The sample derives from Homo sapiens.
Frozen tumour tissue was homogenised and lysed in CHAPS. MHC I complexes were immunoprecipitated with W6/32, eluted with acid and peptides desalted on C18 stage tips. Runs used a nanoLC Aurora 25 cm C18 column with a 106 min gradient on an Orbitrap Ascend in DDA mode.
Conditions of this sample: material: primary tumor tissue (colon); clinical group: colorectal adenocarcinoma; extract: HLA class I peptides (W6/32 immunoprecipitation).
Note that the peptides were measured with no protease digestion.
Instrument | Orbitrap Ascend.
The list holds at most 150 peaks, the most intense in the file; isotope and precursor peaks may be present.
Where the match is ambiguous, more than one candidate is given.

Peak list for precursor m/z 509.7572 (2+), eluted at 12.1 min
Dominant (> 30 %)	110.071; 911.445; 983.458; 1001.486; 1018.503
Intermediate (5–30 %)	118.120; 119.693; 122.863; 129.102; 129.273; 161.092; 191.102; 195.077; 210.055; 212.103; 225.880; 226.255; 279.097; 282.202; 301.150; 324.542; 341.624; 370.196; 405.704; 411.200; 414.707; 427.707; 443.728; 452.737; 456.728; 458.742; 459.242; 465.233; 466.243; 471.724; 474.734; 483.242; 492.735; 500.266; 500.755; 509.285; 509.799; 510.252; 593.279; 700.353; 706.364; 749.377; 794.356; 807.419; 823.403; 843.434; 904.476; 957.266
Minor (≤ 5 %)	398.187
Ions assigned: 191.102 y2, 593.279 y5, 706.364 y6, 807.419 y7, 452.737 y8^2, 212.103 b2, 700.353 b6, 414.707 b7^2, 465.233 b8^2, 301.150 y3-H2O, 443.728 y8-H2O^2, 195.077 b2-NH3, 405.704 b7-H2O^2, 911.445 b8-H2O, 500.755 p-H2O^2, 1018.503 p, 110.071 immonium H
Rank 1: NPTIHHQTA (prob. 99%)
PTMs: none
Bond coverage: 7 of 8
Residues the ladder does not order: none